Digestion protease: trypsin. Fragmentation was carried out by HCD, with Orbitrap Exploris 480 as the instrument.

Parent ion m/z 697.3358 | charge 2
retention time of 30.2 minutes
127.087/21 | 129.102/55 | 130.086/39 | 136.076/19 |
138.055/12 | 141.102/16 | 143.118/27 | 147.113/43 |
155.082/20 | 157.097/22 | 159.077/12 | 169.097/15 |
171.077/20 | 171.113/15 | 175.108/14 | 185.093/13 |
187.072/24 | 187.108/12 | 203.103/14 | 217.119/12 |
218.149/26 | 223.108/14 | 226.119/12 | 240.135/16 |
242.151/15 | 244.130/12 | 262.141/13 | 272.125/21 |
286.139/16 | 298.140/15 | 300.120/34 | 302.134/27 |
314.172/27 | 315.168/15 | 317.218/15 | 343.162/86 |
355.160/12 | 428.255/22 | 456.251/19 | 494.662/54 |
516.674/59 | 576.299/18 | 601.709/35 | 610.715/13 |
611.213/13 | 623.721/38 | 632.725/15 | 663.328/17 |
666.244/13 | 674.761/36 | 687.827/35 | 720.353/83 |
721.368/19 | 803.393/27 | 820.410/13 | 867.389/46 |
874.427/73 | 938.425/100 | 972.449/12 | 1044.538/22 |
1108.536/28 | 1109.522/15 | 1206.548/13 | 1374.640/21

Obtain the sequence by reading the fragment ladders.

The precursor has m/z 697.3358 and charge 2+, which gives a neutral mass of 1392.657 Da.

We read the y series from the C-terminus, starting from water plus a proton (19.018):
y1 147.113: +128.095 = K
y2 218.149: +71.036 = A
y3 317.218: +99.069 = V
y? 576.299: +259.081 = a gap, perhaps C(+57.02) + V, or M + Q
y? 663.328: +87.029 = S
y? 720.353: +57.025 = G
y? 867.389: +147.036 = M(+15.99)
y? 938.425: +71.036 = A
y? 1108.536: +170.111 = a gap, perhaps A + V, or G + L/I
Last y ion to MH+: 285.13 = a gap, perhaps E + R, or V + W

Starting from a proton (1.007), the b series reads from the N-terminus:
b? 187.072: +186.065 = a gap, perhaps W, or A + D, or E + G
b? 286.139: +99.067 = V
b? 343.162: +57.023 = G

b 343.162 plus y 938.425 differs from the neutral mass plus two protons by 113.08 = L/I

That gives {186.065}VGLAM[Oxidation]GS{259.081}VAK; these steps do not settle the rest. Mass does not tell L from I, so L stands for either.

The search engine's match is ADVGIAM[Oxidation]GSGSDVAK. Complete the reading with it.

Gap 186.065 -> AD (186.064)
Gap 259.081 -> GSD (259.080)
Total: 1392.655 Da calculated, 1392.657 Da from the precursor.

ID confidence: very high, 99%
Annotation: 147.113 [y1], 218.149 [y2], 317.218 [y3], 576.299 [y6], 663.328 [y7], 720.353 [y8], 867.389 [y9], 938.425 [y10], 1108.536 [y12], 187.072 [b2], 286.139 [b3], 343.162 [b4], 129.102 [y1-H2O], 130.086 [y1-NH3], 803.393 [y9-CH4SO], 874.427 [y10-CH4SO], 1044.538 [y12-CH4SO], 159.077 [a2], 315.168 [a4], 242.151 [GIA internal], 272.125 [DVG internal], 302.134 [SDV internal]